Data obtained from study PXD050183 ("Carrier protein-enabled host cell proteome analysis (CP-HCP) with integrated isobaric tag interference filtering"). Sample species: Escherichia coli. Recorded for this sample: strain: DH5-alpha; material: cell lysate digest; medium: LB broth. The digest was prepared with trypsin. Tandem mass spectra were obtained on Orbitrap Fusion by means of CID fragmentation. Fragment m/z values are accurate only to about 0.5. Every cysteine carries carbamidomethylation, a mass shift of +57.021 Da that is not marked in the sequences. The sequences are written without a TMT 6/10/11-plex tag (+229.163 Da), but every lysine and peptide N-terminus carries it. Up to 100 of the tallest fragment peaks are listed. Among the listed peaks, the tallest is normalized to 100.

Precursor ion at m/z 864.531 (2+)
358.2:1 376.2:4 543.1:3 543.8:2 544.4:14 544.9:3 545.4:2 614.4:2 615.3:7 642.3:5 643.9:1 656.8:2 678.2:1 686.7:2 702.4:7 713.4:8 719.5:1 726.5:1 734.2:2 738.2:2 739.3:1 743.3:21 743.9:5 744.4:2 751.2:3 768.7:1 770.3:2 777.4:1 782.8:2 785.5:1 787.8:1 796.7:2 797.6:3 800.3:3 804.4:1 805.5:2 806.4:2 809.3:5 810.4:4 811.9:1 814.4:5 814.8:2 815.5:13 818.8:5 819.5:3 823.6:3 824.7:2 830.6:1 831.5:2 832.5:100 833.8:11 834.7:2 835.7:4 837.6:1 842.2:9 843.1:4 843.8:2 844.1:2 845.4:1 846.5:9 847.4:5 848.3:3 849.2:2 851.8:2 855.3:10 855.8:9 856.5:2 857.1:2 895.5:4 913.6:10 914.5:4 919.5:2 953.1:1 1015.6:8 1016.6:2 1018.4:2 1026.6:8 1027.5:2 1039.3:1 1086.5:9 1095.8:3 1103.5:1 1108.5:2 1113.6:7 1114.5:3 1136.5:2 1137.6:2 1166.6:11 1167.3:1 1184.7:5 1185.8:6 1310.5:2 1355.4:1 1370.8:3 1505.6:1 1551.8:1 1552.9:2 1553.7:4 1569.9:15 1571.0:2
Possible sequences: {"QGQVATVLSAPAK": "confident"}
Modifications: only the fixed ones; Elemental formula: C71[13C]8H136N18[15N]2O22; Theoretical neutral mass: 1727.0347 Da; Cleavages seen: 10 of 12; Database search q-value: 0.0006; Protein: Bifunctional aspartokinase/homoserine dehydrogenase 1 (thrA, P00561); Species: Escherichia coli; Measured neutral mass: 1727.047 Da; Order taken from the database: G2-Q3, P11-A12
Annotation: 376.2 y1+, 544.4 y3+, 615.3 y4+, 702.4 y5+, 815.5 y6+, 1015.6 y8+, 1086.5 y9+, 1185.8 y10+, 1370.8 y12+, 642.3 b4+, 713.4 b5+, 814.4 b6+, 913.6 b7+, 1026.6 b8+, 1113.6 b9+, 1184.7 b10+, 895.5 b7-H2O+, 1166.6 b10-H2O+, 855.3 p-H2O++, 1016.6 y8+ M+1, 1027.5 b8+ M+1, 1114.5 b9+ M+1